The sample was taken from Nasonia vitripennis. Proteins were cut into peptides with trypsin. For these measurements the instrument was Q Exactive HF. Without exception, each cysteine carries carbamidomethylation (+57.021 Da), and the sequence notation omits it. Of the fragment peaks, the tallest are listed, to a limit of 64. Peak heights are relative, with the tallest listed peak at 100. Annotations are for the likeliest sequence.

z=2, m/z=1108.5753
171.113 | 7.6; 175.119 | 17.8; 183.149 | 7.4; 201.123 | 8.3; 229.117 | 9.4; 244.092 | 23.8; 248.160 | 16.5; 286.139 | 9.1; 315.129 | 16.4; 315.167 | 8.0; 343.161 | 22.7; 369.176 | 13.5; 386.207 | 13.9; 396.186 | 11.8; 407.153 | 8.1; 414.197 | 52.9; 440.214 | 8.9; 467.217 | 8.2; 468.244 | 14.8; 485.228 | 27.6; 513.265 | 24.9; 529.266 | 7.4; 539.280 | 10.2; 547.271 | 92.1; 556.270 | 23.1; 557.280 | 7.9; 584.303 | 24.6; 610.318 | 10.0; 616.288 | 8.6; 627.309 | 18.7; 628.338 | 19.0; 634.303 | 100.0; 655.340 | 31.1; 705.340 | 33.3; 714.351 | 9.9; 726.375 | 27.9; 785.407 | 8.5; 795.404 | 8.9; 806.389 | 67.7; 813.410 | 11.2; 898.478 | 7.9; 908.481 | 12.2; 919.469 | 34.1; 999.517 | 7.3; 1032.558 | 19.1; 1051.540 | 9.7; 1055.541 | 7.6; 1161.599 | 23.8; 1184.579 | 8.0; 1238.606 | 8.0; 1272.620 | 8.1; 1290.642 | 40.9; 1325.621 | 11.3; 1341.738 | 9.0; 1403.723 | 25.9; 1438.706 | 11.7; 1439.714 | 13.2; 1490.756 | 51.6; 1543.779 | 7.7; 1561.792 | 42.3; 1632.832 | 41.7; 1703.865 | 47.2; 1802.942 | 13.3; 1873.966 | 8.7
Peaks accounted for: 248.160 y2 | 547.271 y5 | 634.303 y6 | 705.340 y7 | 806.389 y8 | 919.469 y9 | 1032.558 y10 | 1161.599 y11 | 1290.642 y12 | 1403.723 y13 | 1490.756 y14 | 1561.792 y15 | 1632.832 y16 | 1703.865 y17 | 1802.942 y18 | 1873.966 y19 | 1051.540 y21++ | 244.092 b3 | 343.161 b4 | 414.197 b5 | 513.265 b6 | 584.303 b7 | 655.340 b8 | 726.375 b9 | 813.410 b10 | 1055.541 b12 | 1184.579 b13 | 529.266 y5-H2O | 616.288 y6-H2O | 1272.620 y12-H2O | 1543.779 y15-H2O | 396.186 b5-H2O | 795.404 b10-H2O | 908.481 b11-H2O | 315.167 a4 | 171.113 VA internal | 201.123 SL internal | 229.117 EV internal | 286.139 GEV internal
Best candidate: GGEVAVAAASLEELLTASPSDTK (good)
Mods: none | Molecular formula: C94H158N24O37 | Share of listed intensity explained: 76% | Bonds covered: 18 of 22 | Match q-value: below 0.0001 | Precursor neutral mass: 2215.136 Da | Order not shown by the fragments: P19-D21, T22-K23